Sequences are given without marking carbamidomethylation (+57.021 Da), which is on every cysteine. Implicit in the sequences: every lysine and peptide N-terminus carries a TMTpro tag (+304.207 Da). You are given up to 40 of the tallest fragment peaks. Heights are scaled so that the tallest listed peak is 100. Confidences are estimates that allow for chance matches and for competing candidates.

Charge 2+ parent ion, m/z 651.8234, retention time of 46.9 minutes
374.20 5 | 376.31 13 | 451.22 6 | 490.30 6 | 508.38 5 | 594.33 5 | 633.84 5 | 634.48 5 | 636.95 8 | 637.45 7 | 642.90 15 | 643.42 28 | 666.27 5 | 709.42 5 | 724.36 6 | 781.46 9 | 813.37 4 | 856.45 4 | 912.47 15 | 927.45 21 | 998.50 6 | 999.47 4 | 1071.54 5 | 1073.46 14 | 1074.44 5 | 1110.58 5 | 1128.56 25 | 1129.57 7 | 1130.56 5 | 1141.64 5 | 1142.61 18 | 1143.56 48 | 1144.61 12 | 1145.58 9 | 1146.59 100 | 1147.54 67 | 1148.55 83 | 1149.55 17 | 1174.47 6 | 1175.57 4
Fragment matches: {"374.20": "y3-NH3+", "376.31": "b1+", "490.30": "b2+", "637.45": "b3+", "642.90": "precursor-H2O++", "666.27": "y6+", "724.36": "b4+", "781.46": "b5+", "813.37": "y7+", "912.47": "b6+", "927.45": "y8+", "999.47": "b7+", "1110.58": "b8-H2O+", "1128.56": "b8+", "1129.57": "b8+ M+1"}
Match: ANFSGMSER, probability 0.99
Formula: C48[13C]7H88N14[15N]2O18S
Monoisotopic mass: 1301.6359 Da
Precursor mass error: -2.8 ppm
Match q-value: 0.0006
From protein: Plasminogen activator inhibitor 2 (SERPINB2, P05120)
Protein positions: 338-346
Measured neutral mass: 1301.632 Da
Order taken from the database: none

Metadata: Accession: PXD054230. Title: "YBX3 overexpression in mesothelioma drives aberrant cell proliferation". Source species: Homo sapiens. Conditions of this sample: material: cultured cells; mixed conditions: mesothelioma patient-derived cell lines 7T, 8T, 13T and healthy primary control cells. Protein digestion was performed with trypsin. The mass spectrometer used was Orbitrap Fusion Lumos, with CID as the fragmentation method. Fragment tolerance: 0.5 m/z.